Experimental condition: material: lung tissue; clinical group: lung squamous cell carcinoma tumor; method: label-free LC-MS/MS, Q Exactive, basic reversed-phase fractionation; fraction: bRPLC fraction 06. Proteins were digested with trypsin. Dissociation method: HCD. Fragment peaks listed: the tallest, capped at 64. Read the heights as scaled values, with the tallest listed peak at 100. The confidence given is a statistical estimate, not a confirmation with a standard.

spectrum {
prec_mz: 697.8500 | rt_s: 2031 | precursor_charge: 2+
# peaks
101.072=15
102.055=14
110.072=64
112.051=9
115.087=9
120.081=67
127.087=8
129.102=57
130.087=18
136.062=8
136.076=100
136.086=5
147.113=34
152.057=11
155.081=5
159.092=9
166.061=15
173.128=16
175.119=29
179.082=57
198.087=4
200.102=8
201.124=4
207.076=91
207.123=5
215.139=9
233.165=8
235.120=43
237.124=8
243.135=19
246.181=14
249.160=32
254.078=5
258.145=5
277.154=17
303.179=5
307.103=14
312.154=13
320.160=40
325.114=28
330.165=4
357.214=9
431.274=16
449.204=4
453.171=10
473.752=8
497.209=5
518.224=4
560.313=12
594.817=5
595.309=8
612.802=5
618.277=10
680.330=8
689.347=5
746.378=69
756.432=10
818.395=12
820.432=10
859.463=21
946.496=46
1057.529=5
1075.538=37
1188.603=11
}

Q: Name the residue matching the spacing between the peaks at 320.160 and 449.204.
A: A difference of 129.044 is observed; it matches glutamate (E), residue mass 129.043.

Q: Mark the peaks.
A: 101.072 (immonium Q), 102.055 (immonium E), 129.102 (y1-18), 130.087 (y1-17), 136.076 (immonium Y), 147.113 (y1), 173.128 (internal SL-28), 179.082 (a1), 201.124 (internal SL), 207.076 (b1), 215.139 (internal LE-28), 243.135 (internal LE), 258.145 (internal SLG), 312.154 (internal LES-18), 320.160 (b2), 330.165 (internal LES), 431.274 (y3), 449.204 (b3), 473.752 (y8^2+), 518.224 (b4-18), 560.313 (y4), 594.817 (y10^2+), 746.378 (y6), 859.463 (y7), 946.496 (y8), 1057.529 (y9-18), 1075.538 (y9)

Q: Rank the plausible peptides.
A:
  (+43.01)-YLESLGEEQRK, probability 99%

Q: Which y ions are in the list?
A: y1, y3, y4, y6, y7, y8, y9 and y10.